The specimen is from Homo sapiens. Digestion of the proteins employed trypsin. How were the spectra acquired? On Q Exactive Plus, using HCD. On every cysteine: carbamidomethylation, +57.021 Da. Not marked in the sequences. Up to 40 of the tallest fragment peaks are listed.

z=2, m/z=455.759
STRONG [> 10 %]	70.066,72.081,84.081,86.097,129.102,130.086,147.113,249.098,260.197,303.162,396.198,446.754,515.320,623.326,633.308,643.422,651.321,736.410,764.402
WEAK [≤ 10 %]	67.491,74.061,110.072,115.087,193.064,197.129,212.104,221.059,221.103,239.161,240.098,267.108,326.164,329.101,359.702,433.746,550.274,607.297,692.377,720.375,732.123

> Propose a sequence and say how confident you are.
* (pyro)-QQRPGTIK [very high, 99%]

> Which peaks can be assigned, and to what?
70.066 → immonium P
74.061 → immonium T
84.081 → immonium K-NH3
86.097 → immonium L/I
129.102 → y1-H2O
130.086 → y1-NH3
147.113 → y1
212.104 → a2
240.098 → b2
260.197 → y2
326.164 → b6 2+
396.198 → b3
446.754 → precursor-H2O 2+
515.320 → y5
550.274 → b5
623.326 → a6
633.308 → b6-H2O
651.321 → b6
736.410 → a7
764.402 → b7

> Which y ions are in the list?
y1, y2 and y5.

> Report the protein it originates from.
Ubiquitin-associated and SH3 domain-containing protein B (UBASH3B, Q8TF42), residues 29 to 36.

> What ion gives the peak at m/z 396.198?
The ion b3 accounts for m/z 396.198: the first 3 residues (QQR), charge 1+.

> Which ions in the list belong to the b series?
b2, b3, b5, b6 and b7.